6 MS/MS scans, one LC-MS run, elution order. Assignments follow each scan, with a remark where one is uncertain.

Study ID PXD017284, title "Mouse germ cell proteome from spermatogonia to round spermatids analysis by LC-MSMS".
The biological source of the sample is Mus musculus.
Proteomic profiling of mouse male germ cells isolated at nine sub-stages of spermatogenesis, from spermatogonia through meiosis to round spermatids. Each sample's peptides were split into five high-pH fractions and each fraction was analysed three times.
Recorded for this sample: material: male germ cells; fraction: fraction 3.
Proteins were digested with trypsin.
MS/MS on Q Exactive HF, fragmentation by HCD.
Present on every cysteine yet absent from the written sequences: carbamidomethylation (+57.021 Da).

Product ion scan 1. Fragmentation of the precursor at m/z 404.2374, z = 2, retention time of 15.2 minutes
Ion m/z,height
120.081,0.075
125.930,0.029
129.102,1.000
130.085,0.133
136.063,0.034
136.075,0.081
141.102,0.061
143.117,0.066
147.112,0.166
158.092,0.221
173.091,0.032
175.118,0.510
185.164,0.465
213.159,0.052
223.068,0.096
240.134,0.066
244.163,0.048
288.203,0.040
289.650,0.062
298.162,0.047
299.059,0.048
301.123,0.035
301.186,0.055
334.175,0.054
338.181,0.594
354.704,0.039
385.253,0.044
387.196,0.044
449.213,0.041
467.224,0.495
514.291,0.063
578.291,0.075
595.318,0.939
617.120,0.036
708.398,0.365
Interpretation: VLYGTVR (low)
Explained peaks: 136.08 immonium Y; 158.09 y1-NH3; 175.12 y1; 185.16 a2; 213.16 b2; 289.65 y5-NH3²⁺; 298.16 y5²⁺; 334.18 LYG internal; 354.70 y6²⁺; 578.29 y5-NH3; 595.32 y5; 708.40 y6

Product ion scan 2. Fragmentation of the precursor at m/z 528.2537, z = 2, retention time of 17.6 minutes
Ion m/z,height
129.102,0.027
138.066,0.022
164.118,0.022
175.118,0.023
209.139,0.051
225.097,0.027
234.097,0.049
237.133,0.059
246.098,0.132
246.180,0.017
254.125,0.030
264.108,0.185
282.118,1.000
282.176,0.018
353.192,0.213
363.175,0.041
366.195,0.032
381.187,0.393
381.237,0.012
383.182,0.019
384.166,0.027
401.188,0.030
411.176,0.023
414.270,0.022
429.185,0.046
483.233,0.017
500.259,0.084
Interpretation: unidentified

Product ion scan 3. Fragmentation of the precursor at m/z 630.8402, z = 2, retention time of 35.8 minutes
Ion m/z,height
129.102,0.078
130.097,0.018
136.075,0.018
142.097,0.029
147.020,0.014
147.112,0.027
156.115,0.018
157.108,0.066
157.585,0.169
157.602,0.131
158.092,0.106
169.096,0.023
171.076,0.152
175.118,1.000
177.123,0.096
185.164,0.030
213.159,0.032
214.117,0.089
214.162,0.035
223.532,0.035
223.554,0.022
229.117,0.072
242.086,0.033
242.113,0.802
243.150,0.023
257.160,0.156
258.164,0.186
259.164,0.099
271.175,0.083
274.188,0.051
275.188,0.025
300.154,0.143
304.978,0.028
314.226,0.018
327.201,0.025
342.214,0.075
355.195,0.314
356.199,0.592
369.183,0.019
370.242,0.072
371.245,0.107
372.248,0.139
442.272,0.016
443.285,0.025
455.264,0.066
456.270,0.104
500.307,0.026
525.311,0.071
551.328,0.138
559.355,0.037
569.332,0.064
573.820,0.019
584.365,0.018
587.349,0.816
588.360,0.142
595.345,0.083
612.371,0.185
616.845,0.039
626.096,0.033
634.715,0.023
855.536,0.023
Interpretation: none found

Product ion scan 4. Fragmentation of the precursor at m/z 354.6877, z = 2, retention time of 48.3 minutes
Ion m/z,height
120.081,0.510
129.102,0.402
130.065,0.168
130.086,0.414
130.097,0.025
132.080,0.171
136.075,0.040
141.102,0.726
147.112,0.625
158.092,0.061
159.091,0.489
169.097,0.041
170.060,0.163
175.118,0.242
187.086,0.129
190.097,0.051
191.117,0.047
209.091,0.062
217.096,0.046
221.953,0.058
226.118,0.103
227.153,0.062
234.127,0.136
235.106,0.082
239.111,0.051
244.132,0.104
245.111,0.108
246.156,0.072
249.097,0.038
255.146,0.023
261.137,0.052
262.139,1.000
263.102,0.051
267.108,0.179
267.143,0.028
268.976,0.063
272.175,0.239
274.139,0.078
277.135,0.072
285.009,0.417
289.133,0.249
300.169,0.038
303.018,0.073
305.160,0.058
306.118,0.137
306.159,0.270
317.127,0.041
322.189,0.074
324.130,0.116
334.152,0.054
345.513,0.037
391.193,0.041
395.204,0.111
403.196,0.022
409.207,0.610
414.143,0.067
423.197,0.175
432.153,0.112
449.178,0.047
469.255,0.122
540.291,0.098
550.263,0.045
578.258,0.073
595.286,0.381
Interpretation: unidentified

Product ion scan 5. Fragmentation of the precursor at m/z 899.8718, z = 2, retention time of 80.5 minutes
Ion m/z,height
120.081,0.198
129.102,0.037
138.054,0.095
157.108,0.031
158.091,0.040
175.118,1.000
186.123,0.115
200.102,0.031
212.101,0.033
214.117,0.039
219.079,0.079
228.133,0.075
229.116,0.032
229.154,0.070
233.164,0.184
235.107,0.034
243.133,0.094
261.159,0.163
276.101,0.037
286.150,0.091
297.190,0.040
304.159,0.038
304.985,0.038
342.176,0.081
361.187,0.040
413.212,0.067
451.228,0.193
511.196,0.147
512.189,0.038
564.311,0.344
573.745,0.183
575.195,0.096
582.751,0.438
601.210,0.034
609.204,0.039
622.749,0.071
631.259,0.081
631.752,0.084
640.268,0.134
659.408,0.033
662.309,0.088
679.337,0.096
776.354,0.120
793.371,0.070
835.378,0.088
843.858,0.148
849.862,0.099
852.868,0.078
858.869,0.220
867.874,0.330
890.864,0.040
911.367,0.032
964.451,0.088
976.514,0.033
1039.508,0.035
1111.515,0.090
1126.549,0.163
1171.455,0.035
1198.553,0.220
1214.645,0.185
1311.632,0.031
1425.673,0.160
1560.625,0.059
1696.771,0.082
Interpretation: not identified

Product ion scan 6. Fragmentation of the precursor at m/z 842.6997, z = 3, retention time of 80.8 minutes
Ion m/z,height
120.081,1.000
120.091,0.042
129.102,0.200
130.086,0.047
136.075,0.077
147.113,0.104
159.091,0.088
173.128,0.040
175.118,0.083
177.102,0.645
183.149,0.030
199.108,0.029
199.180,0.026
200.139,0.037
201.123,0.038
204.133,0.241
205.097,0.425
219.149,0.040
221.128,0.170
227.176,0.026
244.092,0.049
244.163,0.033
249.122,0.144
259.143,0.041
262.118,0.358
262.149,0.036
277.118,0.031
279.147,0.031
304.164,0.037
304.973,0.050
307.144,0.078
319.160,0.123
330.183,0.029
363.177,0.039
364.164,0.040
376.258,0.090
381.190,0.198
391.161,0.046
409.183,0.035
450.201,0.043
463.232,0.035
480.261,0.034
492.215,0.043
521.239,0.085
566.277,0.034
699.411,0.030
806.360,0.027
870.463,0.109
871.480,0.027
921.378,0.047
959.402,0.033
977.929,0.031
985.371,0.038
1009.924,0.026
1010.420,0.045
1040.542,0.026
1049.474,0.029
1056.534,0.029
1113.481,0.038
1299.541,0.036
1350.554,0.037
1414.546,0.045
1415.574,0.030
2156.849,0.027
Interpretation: not identified